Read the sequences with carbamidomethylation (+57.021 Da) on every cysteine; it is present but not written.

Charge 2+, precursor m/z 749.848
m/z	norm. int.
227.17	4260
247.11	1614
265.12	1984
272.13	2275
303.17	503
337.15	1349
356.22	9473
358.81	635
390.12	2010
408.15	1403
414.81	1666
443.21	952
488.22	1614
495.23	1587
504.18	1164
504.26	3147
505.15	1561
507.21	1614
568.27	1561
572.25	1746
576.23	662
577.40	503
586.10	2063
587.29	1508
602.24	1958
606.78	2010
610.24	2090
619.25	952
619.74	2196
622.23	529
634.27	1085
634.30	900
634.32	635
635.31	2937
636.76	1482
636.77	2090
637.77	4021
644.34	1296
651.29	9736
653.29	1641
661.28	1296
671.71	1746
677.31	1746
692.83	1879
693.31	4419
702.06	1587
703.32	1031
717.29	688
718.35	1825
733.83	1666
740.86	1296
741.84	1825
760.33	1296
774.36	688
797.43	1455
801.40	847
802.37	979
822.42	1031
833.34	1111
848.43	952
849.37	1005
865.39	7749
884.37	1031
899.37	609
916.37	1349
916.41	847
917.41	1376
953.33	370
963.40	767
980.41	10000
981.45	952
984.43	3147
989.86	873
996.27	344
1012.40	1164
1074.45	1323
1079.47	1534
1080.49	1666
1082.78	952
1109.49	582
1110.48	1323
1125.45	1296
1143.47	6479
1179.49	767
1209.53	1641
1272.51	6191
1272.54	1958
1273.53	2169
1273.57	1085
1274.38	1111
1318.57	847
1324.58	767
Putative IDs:
* LLEYDDVM(ox)NSQR | 0.99
Formula: C62H99N17O24S | Calculated monoisotopic mass: 1497.6770 Da | Matched intensity: 43% | Backbone bonds with an ion: 10 of 11 | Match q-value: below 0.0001 | Source protein: Protein translocase subunit SecA (secA, A0A1M5JL05) | Taxon: Flavobacterium johnsoniae | Residues whose order the peaks leave open: D6-V7
Ions assigned: y2 303.17, y4 504.26, y5 651.29, y7 865.39, y8 980.41, y9 1143.47, y9^2 572.25, y10 1272.51, y10^2 636.76, y11^2 693.31, b2 227.17, b3 356.22, b5 634.30, b9 1109.49, b11 1324.58, y5-64 587.29, y5-17 634.27, y8-64 916.41, y8-17 963.40, y9-64 1079.47, y9-18 1125.45, b10-17 1179.49

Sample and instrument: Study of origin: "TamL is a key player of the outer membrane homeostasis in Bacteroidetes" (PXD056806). The sample material stems from Flavobacterium johnsoniae. Recorded for this sample: medium: CYE medium. The sample was digested using trypsin. These spectra were measured on timsTOF Pro.